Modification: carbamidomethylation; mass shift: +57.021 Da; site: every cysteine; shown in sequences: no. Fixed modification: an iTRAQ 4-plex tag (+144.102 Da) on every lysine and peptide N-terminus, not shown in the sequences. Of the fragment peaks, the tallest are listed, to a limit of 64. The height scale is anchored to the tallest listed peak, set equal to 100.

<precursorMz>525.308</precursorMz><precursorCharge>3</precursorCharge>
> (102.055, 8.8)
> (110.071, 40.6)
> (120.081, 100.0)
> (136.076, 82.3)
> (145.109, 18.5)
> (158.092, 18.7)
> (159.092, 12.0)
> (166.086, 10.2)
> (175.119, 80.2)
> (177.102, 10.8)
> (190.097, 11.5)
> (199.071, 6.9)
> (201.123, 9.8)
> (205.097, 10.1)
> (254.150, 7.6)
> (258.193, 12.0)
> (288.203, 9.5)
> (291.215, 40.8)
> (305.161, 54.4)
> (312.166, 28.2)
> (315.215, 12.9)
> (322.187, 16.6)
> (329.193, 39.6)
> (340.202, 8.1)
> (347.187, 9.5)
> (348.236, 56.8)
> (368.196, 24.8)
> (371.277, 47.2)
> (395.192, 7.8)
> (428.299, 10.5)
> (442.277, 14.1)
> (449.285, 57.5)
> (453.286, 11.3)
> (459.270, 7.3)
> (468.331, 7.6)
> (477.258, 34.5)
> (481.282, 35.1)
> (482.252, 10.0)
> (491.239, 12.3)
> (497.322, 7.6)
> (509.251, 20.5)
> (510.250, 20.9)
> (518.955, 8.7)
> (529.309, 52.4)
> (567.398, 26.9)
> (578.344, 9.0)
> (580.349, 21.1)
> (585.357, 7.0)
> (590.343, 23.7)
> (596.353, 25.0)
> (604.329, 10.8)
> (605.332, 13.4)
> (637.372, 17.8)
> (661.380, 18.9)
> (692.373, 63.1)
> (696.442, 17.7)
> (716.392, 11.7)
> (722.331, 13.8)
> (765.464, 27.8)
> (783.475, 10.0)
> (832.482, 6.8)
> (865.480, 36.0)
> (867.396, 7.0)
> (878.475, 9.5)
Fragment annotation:
mz,ion
175.119,y1
329.193,y3
442.277,y4
529.309,y5
692.373,y6
878.475,y8
258.193,b1
371.277,b2
468.331,b3
567.398,b4
696.442,b5
783.475,b6
158.092,y1-NH3
312.166,y3-NH3
765.464,b6-H2O
102.055,E immonium
136.076,Y immonium
145.109,intact tag
Proposed peptide: LLPVESVYSIPGR
Match confidence: 99%
Other candidates: n/a
Mods: only the fixed ones
Elemental formula: C70[13C]3H120N17[15N]O20
Monoisotopic mass: 1572.8997 Da
Matched intensity: 38%
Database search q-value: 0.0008
Organism: Mus musculus
Measured neutral mass: 1572.902 Da
Peptide ends: one end was not made by the enzyme
Stretches of unproven order: P11-G12

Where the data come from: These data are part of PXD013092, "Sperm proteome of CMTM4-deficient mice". The biological material was derived from Mus musculus. Experimental condition: material: sperm; itraq mix: Cmtm4 knockout and wild type. The digest was prepared with trypsin. Instrument = Q Exactive.